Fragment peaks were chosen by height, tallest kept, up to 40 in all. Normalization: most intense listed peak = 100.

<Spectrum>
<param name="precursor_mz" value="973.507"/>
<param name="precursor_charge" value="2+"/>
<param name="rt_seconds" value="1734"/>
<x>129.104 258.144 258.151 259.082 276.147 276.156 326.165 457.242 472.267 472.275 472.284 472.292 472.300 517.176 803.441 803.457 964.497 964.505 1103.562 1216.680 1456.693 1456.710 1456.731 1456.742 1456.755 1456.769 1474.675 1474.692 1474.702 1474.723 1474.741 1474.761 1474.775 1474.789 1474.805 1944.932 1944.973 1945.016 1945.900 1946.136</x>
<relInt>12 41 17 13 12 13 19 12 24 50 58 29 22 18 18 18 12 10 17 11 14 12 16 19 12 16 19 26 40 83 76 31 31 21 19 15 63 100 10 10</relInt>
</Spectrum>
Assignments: 276.156 -> y2 | 472.275 -> y4 | 1474.723 -> b13 | 129.104 -> y1-H2O | 258.144 -> y2-H2O | 1456.710 -> b13-H2O | 964.497 -> prec-H2O^2+
Match: EELNADLFRGTLDPVEK
Confidence in the match: 60%
Observed mass: 1944.999 Da

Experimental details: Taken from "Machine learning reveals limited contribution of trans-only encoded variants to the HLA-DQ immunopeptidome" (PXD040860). Source species: Homo sapiens. The sample: run type: fraction series; strain: IHW09063; material: HLA-homozygous B lymphoblastoid cells; medium: RPMI with 15% fetal bovine serum and sodium pyruvate; extract: HLA-DQ-bound peptides (SPVL3 antibody affinity eluate); fraction: RP-HPLC fraction 22. The workflow contained no protease digestion step. Analysis was carried out on TripleTOF 5600.